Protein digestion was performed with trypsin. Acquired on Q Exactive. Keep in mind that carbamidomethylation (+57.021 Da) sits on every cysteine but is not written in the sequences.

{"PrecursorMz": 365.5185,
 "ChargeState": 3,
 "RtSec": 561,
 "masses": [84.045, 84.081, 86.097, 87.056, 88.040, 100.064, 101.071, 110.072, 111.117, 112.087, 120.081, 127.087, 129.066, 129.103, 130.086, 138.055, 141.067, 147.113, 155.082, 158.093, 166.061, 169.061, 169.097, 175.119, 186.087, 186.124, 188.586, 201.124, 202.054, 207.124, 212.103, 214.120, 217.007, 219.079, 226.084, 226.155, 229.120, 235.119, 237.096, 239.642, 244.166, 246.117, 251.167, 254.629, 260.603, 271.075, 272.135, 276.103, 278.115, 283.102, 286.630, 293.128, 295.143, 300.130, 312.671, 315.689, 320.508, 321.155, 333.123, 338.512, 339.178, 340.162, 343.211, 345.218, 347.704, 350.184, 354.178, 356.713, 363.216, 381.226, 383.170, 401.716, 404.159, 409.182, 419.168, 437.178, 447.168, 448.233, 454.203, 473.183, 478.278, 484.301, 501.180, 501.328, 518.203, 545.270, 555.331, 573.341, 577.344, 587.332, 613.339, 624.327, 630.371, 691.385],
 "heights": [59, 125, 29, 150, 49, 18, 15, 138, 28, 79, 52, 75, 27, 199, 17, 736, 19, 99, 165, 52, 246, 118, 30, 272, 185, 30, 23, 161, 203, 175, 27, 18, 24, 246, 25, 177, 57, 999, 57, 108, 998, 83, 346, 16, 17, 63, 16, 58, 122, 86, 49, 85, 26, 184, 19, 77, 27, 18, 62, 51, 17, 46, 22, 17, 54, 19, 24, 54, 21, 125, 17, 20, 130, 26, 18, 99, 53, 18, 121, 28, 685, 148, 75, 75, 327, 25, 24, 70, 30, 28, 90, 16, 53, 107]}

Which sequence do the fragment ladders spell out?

Since the precursor at m/z 365.5185 has charge 3+, its neutral mass is 1093.534 Da.

y ladder (C-terminus first), start = water + proton (19.018):
y1 147.113: +128.095 = K
y2 244.166: +97.053 = P
y3 381.226: +137.060 = H
y4 478.278: +97.052 = P
y5 577.344: +99.066 = V
y6 691.385: +114.041 = N
Difference between MH+ and the last y ion: 403.16 = an open gap

The b ions, taken from the N-terminus, build up from a proton (1.007):
b2 219.079: +218.072 = a gap that fits A + M(+15.99), or M + S (order open)
b3 276.103: +57.024 = G
b4 404.159: +128.056 = Q
b5 518.203: +114.044 = N

Putting the steps together: [218.072 Da]GQNVPHPK. This is not a full sequence.

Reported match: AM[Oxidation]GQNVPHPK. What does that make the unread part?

Gap 218.072 -> AM[Oxidation] (218.073)
Whole peptide: calculated 1093.534 Da, measured 1093.534.

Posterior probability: 99%
What each peak is: 84.045 Q-NH3 immonium, 84.081 K-NH3 immonium, 87.056 N immonium, 101.071 Q immonium, 110.072 H immonium, 129.103 y1-H2O, 130.086 y1-NH3, 147.113 y1, 155.082 b2-CH4SO, 212.103 b3-CH4SO, 219.079 b2, 226.155 y2-H2O, 239.642 y4^2, 244.166 y2, 276.103 b3, 300.130 internal GQN, 333.123 internal M[Oxidation]GQ, 340.162 b4-CH4SO, 363.216 y3-H2O, 381.226 y3, 401.716 y7-NH3^2, 404.159 b4, 447.168 internal M[Oxidation]GQN, 448.233 internal NVPH, 454.203 b5-CH4SO, 478.278 y4, 501.180 b5-NH3, 518.203 b5, 577.344 y5, 691.385 y6